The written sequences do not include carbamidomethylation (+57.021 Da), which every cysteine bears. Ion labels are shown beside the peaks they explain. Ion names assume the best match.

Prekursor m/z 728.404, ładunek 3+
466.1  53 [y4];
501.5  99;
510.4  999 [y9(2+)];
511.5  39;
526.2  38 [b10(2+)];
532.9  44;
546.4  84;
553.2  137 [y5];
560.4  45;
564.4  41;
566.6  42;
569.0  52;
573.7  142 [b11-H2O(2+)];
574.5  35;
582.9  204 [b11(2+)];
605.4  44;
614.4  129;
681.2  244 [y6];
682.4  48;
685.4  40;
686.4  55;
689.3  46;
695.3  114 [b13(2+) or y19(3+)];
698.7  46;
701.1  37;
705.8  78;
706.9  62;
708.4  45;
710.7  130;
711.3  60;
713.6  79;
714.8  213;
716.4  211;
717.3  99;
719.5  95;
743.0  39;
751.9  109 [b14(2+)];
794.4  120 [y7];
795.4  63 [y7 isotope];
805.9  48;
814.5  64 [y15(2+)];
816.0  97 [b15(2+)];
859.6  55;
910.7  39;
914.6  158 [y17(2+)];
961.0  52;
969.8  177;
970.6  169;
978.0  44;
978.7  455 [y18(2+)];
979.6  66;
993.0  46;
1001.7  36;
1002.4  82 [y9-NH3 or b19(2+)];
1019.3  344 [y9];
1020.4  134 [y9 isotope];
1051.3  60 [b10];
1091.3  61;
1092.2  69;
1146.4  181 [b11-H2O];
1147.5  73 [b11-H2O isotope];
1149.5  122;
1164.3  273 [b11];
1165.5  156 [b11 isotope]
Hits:
* VQQAELHTGSLPQIQSTALR[Label:13C(6)] | 99%
Calculated mass: 2182.1802 Da
Explained intensity: 59%
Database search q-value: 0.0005
Source protein: Acetyl-CoA carboxylase 1 (Acaca, Q5SWU9)
Protein positions: 825-844
Species: Mus musculus
Observed mass: 2182.190 Da
Order taken from the database: V1-Q2, A4-E5, L6-S10, P12-Q13, T17-R20

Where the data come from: The sample was obtained from Mus musculus. Conditions of this sample: strain: TtT/GF; material: cultured cells; silac mix: vehicle (light) and SB431542 TGFβ receptor I inhibitor (heavy); fraction: fraction 15. Proteins were subjected to digestion with trypsin. These spectra were measured on LTQ Orbitrap. The fragment scans are low resolution (about ±0.5 m/z).